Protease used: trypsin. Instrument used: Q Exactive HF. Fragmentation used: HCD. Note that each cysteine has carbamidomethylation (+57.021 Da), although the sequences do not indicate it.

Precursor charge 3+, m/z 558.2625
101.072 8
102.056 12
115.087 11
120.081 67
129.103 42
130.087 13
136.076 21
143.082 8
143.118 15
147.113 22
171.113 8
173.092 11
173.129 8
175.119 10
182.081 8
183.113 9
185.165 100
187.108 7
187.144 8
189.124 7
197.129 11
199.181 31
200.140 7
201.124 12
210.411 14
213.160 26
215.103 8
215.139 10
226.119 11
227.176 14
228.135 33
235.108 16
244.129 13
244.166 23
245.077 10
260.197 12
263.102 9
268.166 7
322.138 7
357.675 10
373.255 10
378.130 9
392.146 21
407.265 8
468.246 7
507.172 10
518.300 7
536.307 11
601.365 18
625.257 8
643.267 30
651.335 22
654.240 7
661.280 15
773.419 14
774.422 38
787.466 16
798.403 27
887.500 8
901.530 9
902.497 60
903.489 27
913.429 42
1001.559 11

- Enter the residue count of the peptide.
  15 amino acid residues.

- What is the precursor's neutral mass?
  By the relation M = (m/z − 1.00728) × 3, M is 1671.766 Da.

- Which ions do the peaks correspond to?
  147.11 [y(1)]; 260.20 [y(2)]; 407.27 [y(3)]; 536.31 [y(4)]; 651.34 [y(5)]; 798.40 [y(6)]; 913.43 [y(7)]; 244.13 [b(2)]; 661.28 [b(7)]; 129.10 [y(1)-H2O]; 130.09 [y(1)-NH3]; 518.30 [y(4)-H2O]; 226.12 [b(2)-H2O]; 643.27 [b(7)-H2O]; 322.14 [b(7)-H2O²⁺]; 378.13 [internal-DFD]; 392.15 [internal-FDE]; 507.17 [internal-DFDE]; 102.06 [imm E]; 120.08 [imm F]

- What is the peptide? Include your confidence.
  DKDGSGTVDFDEFIK
Estimated confidence: 99%

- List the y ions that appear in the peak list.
  y1, y2, y3, y4, y5, y6 and y7.

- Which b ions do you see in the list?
  b2 and b7.

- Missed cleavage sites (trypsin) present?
  No cut occurred after K2, so the count is 1.

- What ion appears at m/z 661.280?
  m/z 661.280 is identified as b(7), representing the first 7 residues (DKDGSGT), charge 1+.